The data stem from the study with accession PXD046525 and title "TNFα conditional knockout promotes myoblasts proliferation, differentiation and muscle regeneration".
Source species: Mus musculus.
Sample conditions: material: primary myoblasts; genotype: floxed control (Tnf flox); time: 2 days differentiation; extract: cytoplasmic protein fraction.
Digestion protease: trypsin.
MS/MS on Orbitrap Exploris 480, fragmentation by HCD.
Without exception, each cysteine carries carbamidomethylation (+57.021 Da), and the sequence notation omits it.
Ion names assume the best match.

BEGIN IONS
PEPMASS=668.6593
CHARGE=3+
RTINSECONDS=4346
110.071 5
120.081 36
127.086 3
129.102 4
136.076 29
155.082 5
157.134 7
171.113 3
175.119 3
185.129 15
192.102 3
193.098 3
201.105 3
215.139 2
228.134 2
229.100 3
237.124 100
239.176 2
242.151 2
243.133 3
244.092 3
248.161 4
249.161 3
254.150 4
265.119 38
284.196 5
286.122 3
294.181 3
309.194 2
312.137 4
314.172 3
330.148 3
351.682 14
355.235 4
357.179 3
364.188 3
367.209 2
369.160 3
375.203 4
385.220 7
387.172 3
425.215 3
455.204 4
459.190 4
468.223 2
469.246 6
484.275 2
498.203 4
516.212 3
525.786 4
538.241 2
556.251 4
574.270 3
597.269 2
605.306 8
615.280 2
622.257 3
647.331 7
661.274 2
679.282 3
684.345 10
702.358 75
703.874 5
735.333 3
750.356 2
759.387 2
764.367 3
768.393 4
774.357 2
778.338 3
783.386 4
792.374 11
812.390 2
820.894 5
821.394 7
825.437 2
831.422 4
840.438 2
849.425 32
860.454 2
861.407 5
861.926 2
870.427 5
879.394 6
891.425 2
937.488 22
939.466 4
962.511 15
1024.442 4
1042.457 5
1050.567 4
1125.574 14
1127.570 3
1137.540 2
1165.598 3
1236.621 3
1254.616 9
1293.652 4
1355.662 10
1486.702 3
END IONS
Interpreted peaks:
248.161: y2+ +TK
385.220: y3+ +H
605.306: y5+ +GY
702.358: y6+ +P
351.682: y6++
849.425: y7+ +F
425.215: y7++
962.511: y8+ +L
1125.574: y9+ +Y
1254.616: y10+ +E
1355.662: y11+ +T
1486.702: y12+ +M
820.894: y14++ +GP
870.427: y15++ +V
265.119: b2+ +TY
364.188: b3+ +V
750.356: b7+
879.394: b8+ +E
1042.457: b9+ +Y
129.102: y1-H2O+
367.209: y3-H2O+
684.345: y6-H2O+
831.422: y7-H2O+
1024.442: b9-H2O+
1137.540: b10-H2O+
237.124: a2+
127.086: int. GP-CO
155.082: int. GP
201.105: int. PM-CO
229.100: int. PM
254.150: int. VGP
286.122: int. GPM
312.137: int. PMT-H2O
330.148: int. PMT
387.172: int. GPMT
455.204: int. PGYH
459.190: int. PMTE
556.251: int. PGYHT
622.257: int. PMTEY
110.071: immonium H
120.081: immonium F
136.076: immonium Y
821.394: y14++ M+1
Best match: TYVGPMTEYLFPGYHTK (confidence 0.99)
Modifications: none | Elemental formula: C95H134N20O26S | Error: +3.1 ppm | Cleavages seen: 12 of 16 | Protein: Multifunctional procollagen lysine hydroxylase and glycosyltransferase LH3 (Plod3, Q9R0E1) | Protein positions: 632-648 | Species: Mus musculus | Observed mass: 2002.956 Da | Residues whose order the peaks leave open: T1-Y2, G4-P5, G13-Y14, T16-K17